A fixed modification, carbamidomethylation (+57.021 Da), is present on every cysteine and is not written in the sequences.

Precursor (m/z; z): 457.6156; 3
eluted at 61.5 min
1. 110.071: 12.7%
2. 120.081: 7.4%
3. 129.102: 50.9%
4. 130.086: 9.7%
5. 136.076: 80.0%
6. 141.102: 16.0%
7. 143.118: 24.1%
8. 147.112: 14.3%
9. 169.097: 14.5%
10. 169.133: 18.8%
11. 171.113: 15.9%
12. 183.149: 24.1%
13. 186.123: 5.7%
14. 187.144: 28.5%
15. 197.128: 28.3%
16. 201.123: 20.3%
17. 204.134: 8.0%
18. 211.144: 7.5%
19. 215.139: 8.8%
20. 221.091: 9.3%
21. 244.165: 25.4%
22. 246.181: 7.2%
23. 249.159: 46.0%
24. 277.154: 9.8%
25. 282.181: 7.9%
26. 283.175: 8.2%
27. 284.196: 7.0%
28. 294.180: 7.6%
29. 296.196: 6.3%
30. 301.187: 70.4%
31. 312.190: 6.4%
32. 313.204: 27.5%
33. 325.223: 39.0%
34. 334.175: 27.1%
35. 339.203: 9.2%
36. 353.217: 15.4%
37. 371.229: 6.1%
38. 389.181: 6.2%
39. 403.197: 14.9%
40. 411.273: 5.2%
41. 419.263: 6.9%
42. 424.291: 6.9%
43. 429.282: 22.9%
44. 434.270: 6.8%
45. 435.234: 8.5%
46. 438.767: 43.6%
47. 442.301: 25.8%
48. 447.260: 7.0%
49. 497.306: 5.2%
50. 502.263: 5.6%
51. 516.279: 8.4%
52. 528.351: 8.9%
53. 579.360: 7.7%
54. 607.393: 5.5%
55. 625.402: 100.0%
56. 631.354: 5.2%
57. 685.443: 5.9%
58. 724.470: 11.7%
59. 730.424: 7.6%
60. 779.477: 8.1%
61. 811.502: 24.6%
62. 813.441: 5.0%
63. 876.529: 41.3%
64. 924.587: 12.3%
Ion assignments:
| m/z | ion |
|---|---|
| 147.112 | y_1 |
| 204.134 | y_2 |
| 301.187 | y_3 |
| 429.282 | y_4 |
| 528.351 | y_5 |
| 625.402 | y_6 |
| 313.204 | y_6++ |
| 724.470 | y_7 |
| 811.502 | y_8 |
| 924.587 | y_9 |
| 277.154 | b_2 |
| 334.175 | b_3 |
| 447.260 | b_4 |
| 129.102 | y_1-H2O |
| 130.086 | y_1-NH3 |
| 186.123 | y_2-H2O |
| 283.175 | y_3-H2O |
| 411.273 | y_4-H2O |
| 249.159 | a_2 |
| 419.263 | a_4 |
| 143.118 | internal GI-CO |
| 169.133 | internal VP-CO |
| 171.113 | internal GI |
| 197.128 | internal VP |
| 201.123 | internal LS |
| 221.091 | internal YG |
| 284.196 | internal GIL |
| 296.196 | internal VPV |
| 325.223 | internal PVK |
| 371.229 | internal GILS |
| 424.291 | internal VPVK |
| 136.076 | immonium Y |
Proposed peptide: IYGILSVPVKPGK [0.90]
Calculated mass: 1369.8333 Da
Precursor error: -6.1 ppm
Matched intensity: 64%
Cleavages seen: 11 of 12
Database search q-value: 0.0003
From protein: Cephalosporin-C deacetylase (PBR_0355, D8DY06)
Protein positions: 156-168
Organism: Segatella baroniae
Neutral mass: 1369.825 Da

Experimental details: organism=Segatella baroniae B14. Digest: trypsin. Instrument used: Q Exactive HF. Fragmentation used: HCD.